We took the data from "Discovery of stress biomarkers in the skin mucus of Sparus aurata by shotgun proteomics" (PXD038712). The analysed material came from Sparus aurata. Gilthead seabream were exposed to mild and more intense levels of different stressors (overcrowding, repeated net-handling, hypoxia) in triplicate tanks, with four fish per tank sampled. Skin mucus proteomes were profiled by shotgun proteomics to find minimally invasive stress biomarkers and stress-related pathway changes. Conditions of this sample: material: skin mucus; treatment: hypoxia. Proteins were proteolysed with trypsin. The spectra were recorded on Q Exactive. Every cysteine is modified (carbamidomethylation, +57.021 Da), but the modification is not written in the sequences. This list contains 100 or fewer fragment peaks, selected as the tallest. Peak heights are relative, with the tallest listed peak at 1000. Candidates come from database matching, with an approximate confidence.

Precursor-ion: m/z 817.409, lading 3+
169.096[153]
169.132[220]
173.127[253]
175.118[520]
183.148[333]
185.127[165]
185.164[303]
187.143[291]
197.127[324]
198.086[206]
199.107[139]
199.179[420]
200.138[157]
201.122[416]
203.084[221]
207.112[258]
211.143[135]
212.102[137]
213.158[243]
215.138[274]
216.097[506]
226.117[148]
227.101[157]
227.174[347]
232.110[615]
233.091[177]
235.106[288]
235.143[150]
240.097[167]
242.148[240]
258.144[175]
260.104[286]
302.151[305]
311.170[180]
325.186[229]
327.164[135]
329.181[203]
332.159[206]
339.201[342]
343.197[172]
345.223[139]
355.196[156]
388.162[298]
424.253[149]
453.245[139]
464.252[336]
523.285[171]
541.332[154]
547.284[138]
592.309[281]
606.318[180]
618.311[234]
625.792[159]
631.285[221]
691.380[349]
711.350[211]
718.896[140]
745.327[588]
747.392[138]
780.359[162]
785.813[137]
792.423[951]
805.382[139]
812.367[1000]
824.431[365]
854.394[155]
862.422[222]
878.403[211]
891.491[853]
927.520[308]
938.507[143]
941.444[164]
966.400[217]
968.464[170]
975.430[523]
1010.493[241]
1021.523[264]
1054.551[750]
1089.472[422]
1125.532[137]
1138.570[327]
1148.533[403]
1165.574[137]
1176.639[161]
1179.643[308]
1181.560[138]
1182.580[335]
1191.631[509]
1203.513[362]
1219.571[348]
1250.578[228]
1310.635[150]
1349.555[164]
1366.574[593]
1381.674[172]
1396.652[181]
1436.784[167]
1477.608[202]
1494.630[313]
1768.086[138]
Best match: ILVTHMEGENGSQYVTVQSMVK (confidence 0.99)
Modified residues: none
Elemental formula: C105H172N28O35S2
Explained intensity: 24%
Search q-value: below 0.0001
Observed mass: 2449.205 Da
Order not shown by the fragments: V3-M6, G8-E9, N10-G11, S12-Q13, S19-K22
Peaks accounted for: 199.18 [a2], 227.17 [b2], 311.17 [TVQ-H2O internal], 329.18 [TVQ internal], 464.25 [y4], 592.31 [y5], 625.79 [b12-H2O²⁺], 691.38 [y6], 780.36 [b14²⁺], 792.42 [y7], 805.38 [y15-NH3²⁺], 824.43 [b7], 878.40 [y16²⁺], 891.49 [y8], 1010.49 [b9], 1054.55 [y9], 1165.57 [y10-NH3], 1181.56 [b11], 1250.58 [b12-H2O], 1396.65 [b13]